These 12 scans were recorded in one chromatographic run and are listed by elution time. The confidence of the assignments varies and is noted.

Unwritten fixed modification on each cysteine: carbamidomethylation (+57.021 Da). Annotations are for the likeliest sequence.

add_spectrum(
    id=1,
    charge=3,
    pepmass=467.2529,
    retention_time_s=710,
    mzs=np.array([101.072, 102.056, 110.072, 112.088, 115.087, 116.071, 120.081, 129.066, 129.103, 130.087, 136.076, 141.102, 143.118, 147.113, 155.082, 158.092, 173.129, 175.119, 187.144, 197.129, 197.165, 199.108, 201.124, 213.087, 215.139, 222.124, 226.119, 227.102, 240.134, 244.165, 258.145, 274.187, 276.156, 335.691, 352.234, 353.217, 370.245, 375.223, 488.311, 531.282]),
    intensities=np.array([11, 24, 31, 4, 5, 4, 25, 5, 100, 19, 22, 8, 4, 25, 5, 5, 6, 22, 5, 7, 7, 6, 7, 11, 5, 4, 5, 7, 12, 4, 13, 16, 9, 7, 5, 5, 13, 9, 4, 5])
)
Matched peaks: 147.113 -> y1 +K, 276.156 -> y2 +E, 375.223 -> y3 +V, 488.311 -> y4 +I, 370.245 -> b3 +KQL, 129.103 -> y1-H2O, 130.087 -> y1-NH3, 258.145 -> y2-H2O, 240.134 -> b2-NH3, 120.081 -> b2-H2O(2+), 352.234 -> b3-H2O, 353.217 -> b3-NH3, 101.072 -> Imm-Q, 102.056 -> Imm-E
Peptide matches:
  KQLPDSNEIVEK: very likely, 90%
PTMs: none
Monoisotopic mass: 1398.7355 Da
Source protein: Prostaglandin G/H synthase 2 (PTGS2, P35354)
Position in protein: 155-166
Organism: Homo sapiens
Measured neutral mass: 1398.737 Da

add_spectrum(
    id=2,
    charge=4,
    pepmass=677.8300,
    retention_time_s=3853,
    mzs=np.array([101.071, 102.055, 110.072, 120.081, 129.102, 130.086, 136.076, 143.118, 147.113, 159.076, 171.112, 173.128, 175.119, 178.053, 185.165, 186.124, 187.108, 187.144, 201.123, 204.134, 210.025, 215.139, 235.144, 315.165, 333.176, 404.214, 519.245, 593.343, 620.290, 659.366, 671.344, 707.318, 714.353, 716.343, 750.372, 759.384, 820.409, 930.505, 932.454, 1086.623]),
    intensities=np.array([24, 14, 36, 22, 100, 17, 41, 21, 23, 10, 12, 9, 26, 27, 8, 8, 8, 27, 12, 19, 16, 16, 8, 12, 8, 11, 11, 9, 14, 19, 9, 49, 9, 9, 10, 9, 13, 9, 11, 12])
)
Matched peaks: 147.113 -> y1 +K, 204.134 -> y2 +G, 333.176 -> y3 +E, 404.214 -> y4 +A, 519.245 -> y5 +D, 620.290 -> y6 +T, 707.318 -> y7 +S, 820.409 -> y8 +I, 186.124 -> b2 +KG, 716.343 -> b7, 759.384 -> b14(2+), 129.102 -> y1-H2O, 130.086 -> y1-NH3, 187.108 -> y2-NH3, 315.165 -> y3-H2O, 750.372 -> b14-H2O(2+), 101.071 -> Imm-Q, 102.055 -> Imm-E, 110.072 -> Imm-H
Peptide matches:
  KGCALADHLLHTQ[+0.9840]AQDGAISTDAEGK: likely, 70%
  KGCALADHLLHTQAQ[+0.9840]DGAISTDAEGK: long shot, 15%
  KGCALADHLLHTQAQDGAISTDAEGK selected as M+1: long shot, 5%
Source protein: Tripeptidyl-peptidase 2 (TPP2, P29144)
Position in protein: 1127-1152
Organism: Homo sapiens
Measured neutral mass: 2707.291 Da

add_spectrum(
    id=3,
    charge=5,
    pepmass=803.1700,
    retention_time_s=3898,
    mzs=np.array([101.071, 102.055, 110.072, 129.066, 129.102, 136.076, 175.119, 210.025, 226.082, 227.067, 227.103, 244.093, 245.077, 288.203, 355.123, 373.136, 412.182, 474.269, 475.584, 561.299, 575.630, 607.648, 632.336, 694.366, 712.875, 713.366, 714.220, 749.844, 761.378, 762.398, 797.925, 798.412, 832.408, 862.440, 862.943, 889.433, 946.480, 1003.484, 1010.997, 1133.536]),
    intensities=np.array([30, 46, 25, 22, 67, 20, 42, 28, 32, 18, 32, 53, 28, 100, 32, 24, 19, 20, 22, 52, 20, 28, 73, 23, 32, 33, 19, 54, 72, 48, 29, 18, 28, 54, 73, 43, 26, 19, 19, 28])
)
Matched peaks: 175.119 -> y1 +R, 288.203 -> y2 +L, 474.269 -> y4 +AD, 561.299 -> y5 +S, 632.336 -> y6 +A, 761.378 -> y7 +E, 832.408 -> y8 +A, 889.433 -> y9 +G, 1003.484 -> y10 +N, 712.875 -> b13(2+), 475.584 -> b13(3+), 762.398 -> b14(2+) +V, 797.925 -> b15(2+) +A, 862.440 -> b16(2+) +E, 607.648 -> b17(3+) +P, 946.480 -> b18(2+) +A, 1010.997 -> b19(2+) +E, 129.066 -> internal-GA, 226.082 -> internal-EN-H2O, 227.067 -> internal-DE-H2O, 227.103 -> internal-EP, 244.093 -> internal-EN, 245.077 -> internal-DE, 355.123 -> internal-ENE-H2O, 373.136 -> internal-ENE, 412.182 -> internal-PAEN, 101.071 -> Imm-Q, 102.055 -> Imm-E, 110.072 -> Imm-H, 862.943 -> b16(2+) isotope
Peptide matches:
  TRAELKTAMSTPHVAEPAENEQDEQDENGAEASADLR selected as M+1: toss-up, 55%
  TRAELKTAMSTPHVAEPAEN[+0.9840]EQDEQDENGAEASADLR: long shot, 10%
  TRAELKTAMSTPHVAEPAENEQDEQ[+0.9840]DENGAEASADLR: long shot, 10%
  TRAELKTAMSTPHVAEPAENEQ[+0.9840]DEQDENGAEASADLR: long shot, 10%
Source protein: Moesin (MSN, P26038)
Position in protein: 459-495
Organism: Homo sapiens
Measured neutral mass: 4010.814 Da (M+1 peak)

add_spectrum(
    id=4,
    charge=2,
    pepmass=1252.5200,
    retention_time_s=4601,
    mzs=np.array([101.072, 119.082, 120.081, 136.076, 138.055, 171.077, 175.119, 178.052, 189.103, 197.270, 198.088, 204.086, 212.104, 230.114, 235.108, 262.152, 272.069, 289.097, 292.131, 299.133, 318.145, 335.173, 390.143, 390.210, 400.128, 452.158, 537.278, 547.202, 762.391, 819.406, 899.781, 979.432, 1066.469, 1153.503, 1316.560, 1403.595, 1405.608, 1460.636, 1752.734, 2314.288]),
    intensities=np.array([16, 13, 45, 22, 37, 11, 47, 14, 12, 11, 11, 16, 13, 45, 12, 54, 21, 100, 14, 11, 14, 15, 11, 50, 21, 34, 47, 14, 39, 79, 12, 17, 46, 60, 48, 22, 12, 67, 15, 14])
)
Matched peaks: 175.119 -> y1 +R, 262.152 -> y2 +S, 390.210 -> y3 +Q, 537.278 -> y4 +F, 762.391 -> y6 +PQ, 819.406 -> y7 +G, 979.432 -> y8 +C, 1066.469 -> y9 +S, 1153.503 -> y10 +S, 1316.560 -> y11 +Y, 1403.595 -> y12 +S, 1460.636 -> y13 +G, 1752.734 -> y15 +YQ[+0.9840], 235.108 -> b2 +FS, 318.145 -> b3-H2O, 212.104 -> internal-TQ-H2O, 230.114 -> internal-TQ, 289.097 -> internal-QC, 292.131 -> internal-QY, 390.143 -> internal-TQC, 452.158 -> internal-CQY, 101.072 -> Imm-Q, 120.081 -> Imm-F, 136.076 -> Imm-Y
Peptide matches:
  FSTQCQYQ[+0.9840]GSYSSCGPQFQSR: very likely, 85%
  FSTQCQYQGSYSSCGPQFQSR selected as M+1: long shot, 10%
PTMs: deamidation on Q8
Monoisotopic mass: 2503.0169 Da
Source protein: Keratinocyte proline-rich protein (KPRP, Q5T749)
Position in protein: 178-198
Organism: Homo sapiens
Measured neutral mass: 2503.025 Da

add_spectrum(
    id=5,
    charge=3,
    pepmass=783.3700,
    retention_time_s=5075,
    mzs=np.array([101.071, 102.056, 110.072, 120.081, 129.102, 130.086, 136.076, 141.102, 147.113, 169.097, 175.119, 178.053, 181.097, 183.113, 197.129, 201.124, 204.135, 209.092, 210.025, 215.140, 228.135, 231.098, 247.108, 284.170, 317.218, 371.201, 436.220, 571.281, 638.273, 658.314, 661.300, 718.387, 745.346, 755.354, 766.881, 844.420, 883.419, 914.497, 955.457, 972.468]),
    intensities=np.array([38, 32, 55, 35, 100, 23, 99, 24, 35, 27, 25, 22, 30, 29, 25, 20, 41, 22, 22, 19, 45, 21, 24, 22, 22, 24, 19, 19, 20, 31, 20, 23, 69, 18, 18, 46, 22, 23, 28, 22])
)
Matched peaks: 147.113 -> y1 +K, 284.170 -> y2 +H, 371.201 -> y3 +S, 571.281 -> y5 +AE, 658.314 -> y6 +S, 745.346 -> y7 +S, 844.420 -> y8 +V, 972.468 -> y9 +Q, 755.354 -> b7, 883.419 -> b8 +Q, 129.102 -> y1-H2O, 130.086 -> y1-NH3, 955.457 -> y9-NH3, 209.092 -> b2-H2O, 436.220 -> b4-H2O, 638.273 -> b6-H2O, 102.056 -> a1, 228.135 -> internal-LN, 231.098 -> internal-TE, 101.071 -> Imm-Q, 110.072 -> Imm-H, 136.076 -> Imm-Y
Peptide matches:
  EPLNSDVQYTEVQVSSAESHK selected as M+1: toss-up, 55%
  EPLNSDVQ[+0.9840]YTEVQVSSAESHK: long shot, 30%
Source protein: Platelet endothelial cell adhesion molecule (PECAM1, P16284)
Position in protein: 682-702
Organism: Homo sapiens
Measured neutral mass: 2347.088 Da (M+1 peak)

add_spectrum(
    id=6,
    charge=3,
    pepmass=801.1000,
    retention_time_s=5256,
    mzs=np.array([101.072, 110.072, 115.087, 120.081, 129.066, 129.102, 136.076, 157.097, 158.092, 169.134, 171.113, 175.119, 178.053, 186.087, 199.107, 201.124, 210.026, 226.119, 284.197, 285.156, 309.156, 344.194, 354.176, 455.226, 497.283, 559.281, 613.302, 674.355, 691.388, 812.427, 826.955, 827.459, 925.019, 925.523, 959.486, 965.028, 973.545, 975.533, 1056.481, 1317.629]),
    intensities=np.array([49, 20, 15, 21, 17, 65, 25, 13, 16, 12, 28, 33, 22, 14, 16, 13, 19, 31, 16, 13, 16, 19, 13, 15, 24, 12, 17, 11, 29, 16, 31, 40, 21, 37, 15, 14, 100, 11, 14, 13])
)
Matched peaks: 175.119 -> y1 +R, 497.283 -> y5, 691.388 -> y7 +PP, 826.955 -> y16(2+), 925.019 -> y18(2+) +PV, 973.545 -> y19(2+) +P, 199.107 -> b2 +TP, 455.226 -> b4 +QQ, 158.092 -> y1-NH3, 674.355 -> y7-NH3, 965.028 -> y19-NH3(2+), 309.156 -> b3-H2O, 171.113 -> a2, 226.119 -> internal-PAG, 354.176 -> internal-PQQ, 101.072 -> Imm-Q, 827.459 -> y16(2+) isotope, 925.523 -> y18(2+) isotope
Peptide matches:
  TPQQPPVPPQRPMAALPPPPAGR selected as M+1: likely, 80%
  TPQQ[+0.9840]PPVPPQRPMAALPPPPAGR: long shot, 5%
Source protein: Lymphocyte cytosolic protein 2 (LCP2, Q13094)
Position in protein: 182-204
Organism: Homo sapiens
Measured neutral mass: 2400.278 Da (M+1 peak)

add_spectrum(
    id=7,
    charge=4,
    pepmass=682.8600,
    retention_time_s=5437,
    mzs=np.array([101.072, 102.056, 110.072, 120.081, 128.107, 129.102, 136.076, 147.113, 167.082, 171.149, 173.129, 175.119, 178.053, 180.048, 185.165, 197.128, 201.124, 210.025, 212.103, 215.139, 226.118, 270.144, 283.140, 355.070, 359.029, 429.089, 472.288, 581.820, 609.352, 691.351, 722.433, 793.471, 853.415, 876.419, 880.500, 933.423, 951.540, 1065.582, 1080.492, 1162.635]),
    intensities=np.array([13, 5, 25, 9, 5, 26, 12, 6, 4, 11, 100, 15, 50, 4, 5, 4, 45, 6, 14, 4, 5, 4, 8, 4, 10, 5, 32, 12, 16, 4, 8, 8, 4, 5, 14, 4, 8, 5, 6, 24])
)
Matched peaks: 175.119 -> y1 +R, 472.288 -> y4 +PSL, 609.352 -> y5 +H, 722.433 -> y6 +L, 793.471 -> y7 +A, 880.500 -> y8 +S, 951.540 -> y9 +A, 1065.582 -> y10 +N, 1162.635 -> y11 +P, 581.820 -> y11(2+), 201.124 -> b2 +TV, 173.129 -> a2, 197.128 -> internal-VP, 212.103 -> internal-PN, 226.118 -> internal-PQ, 283.140 -> internal-PNA, 101.072 -> Imm-Q, 110.072 -> Imm-H
Peptide matches:
  TVLSSSLNNHPQTSVPNASALHPSLR selected as M+1: likely, 80%
Measured neutral mass: 2727.411 Da (M+1 peak)

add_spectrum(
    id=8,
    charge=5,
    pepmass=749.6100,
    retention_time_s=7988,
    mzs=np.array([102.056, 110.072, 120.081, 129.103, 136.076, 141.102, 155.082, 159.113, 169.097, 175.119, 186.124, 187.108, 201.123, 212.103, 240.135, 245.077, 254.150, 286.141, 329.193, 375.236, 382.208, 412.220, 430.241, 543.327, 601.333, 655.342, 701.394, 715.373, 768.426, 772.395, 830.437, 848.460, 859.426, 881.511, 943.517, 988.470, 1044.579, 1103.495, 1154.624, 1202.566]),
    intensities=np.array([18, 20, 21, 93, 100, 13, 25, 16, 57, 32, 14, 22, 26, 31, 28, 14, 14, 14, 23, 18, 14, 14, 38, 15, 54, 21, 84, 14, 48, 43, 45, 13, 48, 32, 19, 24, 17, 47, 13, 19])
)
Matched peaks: 175.119 -> y1 +R, 329.193 -> y3 +GP, 430.241 -> y4 +T, 543.327 -> y5 +L, 701.394 -> y7 +GT, 830.437 -> y8 +E, 943.517 -> y9 +L, 1154.624 -> y11 +PN, 187.108 -> b2 +VS, 412.220 -> b5 +APG, 169.097 -> b2-H2O, 240.135 -> b3-H2O, 159.113 -> a2, 254.150 -> internal-PGV, 382.208 -> internal-PGVQ, 102.056 -> Imm-E
Peptide matches:
  VSAPGVQGDVKGPQVALKGSRVDIETPNLEGTLTGPR selected as M+1: very likely, 90%
PTMs: none
Monoisotopic mass: 3742.0014 Da
Source protein: Neuroblast differentiation-associated protein AHNAK (AHNAK, Q09666)
Position in protein: 520-556
Organism: Homo sapiens
Measured neutral mass: 3743.014 Da (M+1 peak)

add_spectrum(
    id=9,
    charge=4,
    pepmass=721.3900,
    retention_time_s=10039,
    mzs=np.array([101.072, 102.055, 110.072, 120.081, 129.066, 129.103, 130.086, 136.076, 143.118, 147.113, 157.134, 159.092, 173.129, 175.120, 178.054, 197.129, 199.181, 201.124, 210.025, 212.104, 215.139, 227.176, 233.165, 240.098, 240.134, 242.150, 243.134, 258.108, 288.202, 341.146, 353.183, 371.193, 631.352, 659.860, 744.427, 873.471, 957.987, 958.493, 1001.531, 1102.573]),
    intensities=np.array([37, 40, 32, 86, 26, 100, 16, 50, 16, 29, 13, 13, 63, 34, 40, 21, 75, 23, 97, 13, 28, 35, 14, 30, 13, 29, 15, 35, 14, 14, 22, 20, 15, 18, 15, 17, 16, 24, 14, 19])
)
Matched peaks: 147.113 -> y1 +K, 631.352 -> y5, 744.427 -> y6 +L, 873.471 -> y7 +E, 1001.531 -> y8 +Q, 1102.573 -> y9 +T, 957.987 -> y16(2+), 227.176 -> b2 +LL, 129.103 -> y1-H2O, 130.086 -> y1-NH3, 199.181 -> a2, 101.072 -> Imm-Q, 102.055 -> Imm-E, 958.493 -> y16(2+) isotope
Peptide matches:
  LLEQLQEIGQEKEQLTQELQEARK selected as M+1: very likely, 90%
PTMs: none
Monoisotopic mass: 2880.5193 Da
Source protein: GRIP1-associated protein 1 (GRIPAP1, Q4V328)
Position in protein: 401-424
Organism: Homo sapiens
Measured neutral mass: 2881.531 Da (M+1 peak)

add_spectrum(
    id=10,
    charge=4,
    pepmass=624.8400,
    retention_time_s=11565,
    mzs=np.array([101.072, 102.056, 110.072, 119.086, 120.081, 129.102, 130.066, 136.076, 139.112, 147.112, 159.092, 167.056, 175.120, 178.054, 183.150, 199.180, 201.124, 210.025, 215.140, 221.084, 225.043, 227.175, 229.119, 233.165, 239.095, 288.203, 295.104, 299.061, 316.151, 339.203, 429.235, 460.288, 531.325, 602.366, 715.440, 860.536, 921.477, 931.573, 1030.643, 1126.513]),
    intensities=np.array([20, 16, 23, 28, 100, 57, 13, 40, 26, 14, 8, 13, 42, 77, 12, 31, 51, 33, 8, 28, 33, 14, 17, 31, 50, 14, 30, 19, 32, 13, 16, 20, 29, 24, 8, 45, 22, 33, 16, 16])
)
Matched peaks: 175.120 -> y1 +R, 288.203 -> y2 +L, 460.288 -> y4 +TA, 531.325 -> y5 +A, 602.366 -> y6 +A, 715.440 -> y7 +L, 921.477 -> y17(2+), 227.175 -> b2 +IL, 429.235 -> b4 +SD, 199.180 -> a2, 316.151 -> internal-LSD, 102.056 -> Imm-E, 120.081 -> Imm-F
Peptide matches:
  ILSDLLPFCRPGPEGQ[+0.9840]LAATALR: toss-up, 45%
  ILSDLLPFCRPGPEGQLAATALR selected as M+1: toss-up, 45%
Source protein: Rho guanine nucleotide exchange factor 1 (ARHGEF1, Q92888)
Position in protein: 807-829
Organism: Homo sapiens
Measured neutral mass: 2495.331 Da

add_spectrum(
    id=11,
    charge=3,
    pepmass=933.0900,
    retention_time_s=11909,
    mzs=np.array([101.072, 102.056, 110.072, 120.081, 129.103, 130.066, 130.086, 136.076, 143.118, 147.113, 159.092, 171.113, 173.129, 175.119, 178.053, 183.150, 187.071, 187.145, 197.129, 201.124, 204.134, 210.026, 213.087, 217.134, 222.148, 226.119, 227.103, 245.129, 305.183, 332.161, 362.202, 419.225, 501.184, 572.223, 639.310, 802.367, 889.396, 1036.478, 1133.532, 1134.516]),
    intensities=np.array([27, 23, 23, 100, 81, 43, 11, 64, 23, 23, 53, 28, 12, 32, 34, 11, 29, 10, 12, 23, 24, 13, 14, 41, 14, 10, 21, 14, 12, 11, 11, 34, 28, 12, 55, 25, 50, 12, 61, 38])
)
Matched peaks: 147.113 -> y1 +K, 204.134 -> y2 +G, 305.183 -> y3 +T, 362.202 -> y4 +G, 419.225 -> y5 +G, 639.310 -> y7 +GY, 802.367 -> y8 +Y, 889.396 -> y9 +S, 1036.478 -> y10 +F, 1133.532 -> y11 +P, 171.113 -> b2 +IG, 129.103 -> y1-H2O, 130.086 -> y1-NH3, 143.118 -> a2, 173.129 -> internal-SL-CO, 187.071 -> internal-GE, 201.124 -> internal-SL, 217.134 -> internal-PF-CO, 227.103 -> internal-EP, 245.129 -> internal-PF, 332.161 -> internal-PFS, 101.072 -> Imm-Q, 102.056 -> Imm-E, 120.081 -> Imm-F, 136.076 -> Imm-Y, 159.092 -> Imm-W
Peptide matches:
  IGWSLDSCSTQLGEEPFSYGYGGTGK selected as M+1: very likely, 90%
PTMs: only the fixed ones
Monoisotopic mass: 2795.2385 Da
Source protein: Heterogeneous nuclear ribonucleoprotein U-like protein 1 (HNRNPUL1, Q9BUJ2)
Position in protein: 284-309
Organism: Homo sapiens
Measured neutral mass: 2796.248 Da (M+1 peak)

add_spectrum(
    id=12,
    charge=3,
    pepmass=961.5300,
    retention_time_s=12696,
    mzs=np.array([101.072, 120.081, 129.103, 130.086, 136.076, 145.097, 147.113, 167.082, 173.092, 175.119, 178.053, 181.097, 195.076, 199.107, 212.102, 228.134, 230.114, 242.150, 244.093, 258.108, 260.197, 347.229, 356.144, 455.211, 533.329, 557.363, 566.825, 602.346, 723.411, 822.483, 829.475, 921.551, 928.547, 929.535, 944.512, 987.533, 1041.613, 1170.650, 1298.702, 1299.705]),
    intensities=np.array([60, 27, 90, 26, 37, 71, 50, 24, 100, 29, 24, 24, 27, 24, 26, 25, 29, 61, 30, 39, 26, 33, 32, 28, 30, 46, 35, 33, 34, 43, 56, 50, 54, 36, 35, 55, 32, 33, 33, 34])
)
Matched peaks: 147.113 -> y1 +K, 260.197 -> y2 +I, 557.363 -> y5 +PTV, 829.475 -> y8 +TGN, 928.547 -> y9 +V, 1041.613 -> y10 +I, 1170.650 -> y11 +E, 1299.705 -> y12 +Q[+0.9840], 173.092 -> b2 +TA, 129.103 -> y1-H2O, 130.086 -> y1-NH3, 145.097 -> a2, 101.072 -> Imm-Q
Peptide matches:
  TALQEEIKSKVDQIQ[+0.9840]EIVTGNPTVIK: likely, 75%
  TALQEEIKSKVDQIQEIVTGNPTVIK selected as M+1: long shot, 5%
  TALQEEIKSKVDQ[+0.9840]IQEIVTGNPTVIK: long shot, 5%
Source protein: Ras GTPase-activating-like protein IQGAP1 (IQGAP1, P46940)
Position in protein: 1028-1053
Organism: Homo sapiens
Measured neutral mass: 2881.568 Da

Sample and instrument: This sample is of Homo sapiens origin. The sample: material: peripheral blood mononuclear cells; treatment: inflammatory stimulation; extract: cytoplasmic protein fraction; method: Q Exactive, shotgun LC-MS/MS. Peptides were generated by digestion with trypsin. The data were collected using HCD fragmentation.